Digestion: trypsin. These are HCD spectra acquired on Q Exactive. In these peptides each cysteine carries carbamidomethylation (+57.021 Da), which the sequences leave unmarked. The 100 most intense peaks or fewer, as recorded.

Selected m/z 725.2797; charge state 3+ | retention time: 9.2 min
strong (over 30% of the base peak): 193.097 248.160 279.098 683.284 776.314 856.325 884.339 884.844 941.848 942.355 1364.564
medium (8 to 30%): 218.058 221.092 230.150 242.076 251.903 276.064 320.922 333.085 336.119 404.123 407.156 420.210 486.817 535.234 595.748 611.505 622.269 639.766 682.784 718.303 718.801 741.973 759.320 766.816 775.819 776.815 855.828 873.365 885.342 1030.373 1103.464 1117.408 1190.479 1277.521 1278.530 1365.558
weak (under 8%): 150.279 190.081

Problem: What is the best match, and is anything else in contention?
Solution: AGYDGCDASSSTENHSDGDTK
Reliability: high

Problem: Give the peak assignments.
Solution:
193.097: int. GY-28
218.058: int. GC
221.092: int. GY
230.150: y2-18
248.160: y2
276.064: int. CD
279.098: int. YD
333.085: int. DGC
336.119: int. GYD
404.123: int. GCDA
407.156: b4
420.210: y4
535.234: y5
595.748: y11^2+
622.269: y6
682.784: y13^2+
683.284: y13^2+ isotope
718.303: y14^2+
718.801: y14^2+ isotope
759.320: y7
766.816: y15-18^2+
775.819: y15^2+
776.314: y15^2+ isotope
776.815: y15^2+ 2nd isotope
855.828: y16^2+
856.325: y16^2+ isotope
873.365: y8
884.339: y17^2+
884.844: y17^2+ isotope
885.342: y17^2+ 2nd isotope
941.848: y18^2+
942.355: y18^2+ isotope
1103.464: y10
1190.479: y11
1277.521: y12
1278.530: y12 isotope
1364.564: y13
1365.558: y13 isotope

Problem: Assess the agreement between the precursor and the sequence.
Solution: Referenced to the computed m/z of 725.2785, the error is +1.6 ppm.

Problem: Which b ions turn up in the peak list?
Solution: b4.

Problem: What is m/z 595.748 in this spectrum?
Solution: You are looking at y11^2+ at m/z 595.748, which corresponds to the last 11 residues (STENHSDGDTK), charge 2+.